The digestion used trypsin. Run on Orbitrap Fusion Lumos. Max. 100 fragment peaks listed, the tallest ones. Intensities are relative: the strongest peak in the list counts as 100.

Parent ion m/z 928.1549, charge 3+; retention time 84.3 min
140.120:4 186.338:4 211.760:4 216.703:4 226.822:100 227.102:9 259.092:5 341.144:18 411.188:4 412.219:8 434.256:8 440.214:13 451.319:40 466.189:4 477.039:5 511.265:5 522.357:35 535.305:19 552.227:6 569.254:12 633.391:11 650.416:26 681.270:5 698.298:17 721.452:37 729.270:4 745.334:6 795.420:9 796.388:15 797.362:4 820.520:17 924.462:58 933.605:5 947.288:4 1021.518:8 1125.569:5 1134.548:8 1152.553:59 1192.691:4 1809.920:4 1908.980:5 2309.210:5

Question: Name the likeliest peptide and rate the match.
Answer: [+304.2071]-ETPYEPMPENVEEIVAQAK[+304.2071] 0.99

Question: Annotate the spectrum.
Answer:
| m/z | ion |
|---|---|
| 227.102 | int EP |
| 259.092 | int EE |
| 341.144 | int PEN |
| 434.256 | b1 |
| 440.214 | int PENV |
| 451.319 | y1 |
| 522.357 | y2 |
| 535.305 | b2 |
| 569.254 | int PENVE |
| 633.391 | y3-NH3 |
| 650.416 | y3 |
| 698.298 | int PENVEE |
| 721.452 | y4 |
| 795.420 | b4 |
| 820.520 | y5 |
| 924.462 | b5 |
| 933.605 | y6 |
| 1021.518 | b6 |
| 1134.548 | b7-H2O |
| 1152.553 | b7 |

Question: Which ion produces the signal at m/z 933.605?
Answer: The signal at m/z 933.605 corresponds to y6, namely the last 6 residues (IVAQAK), charge 1+.

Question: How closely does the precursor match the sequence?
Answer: The computed m/z is 928.1537; the error is therefore +1.3 ppm.

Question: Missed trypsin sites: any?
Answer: It has none.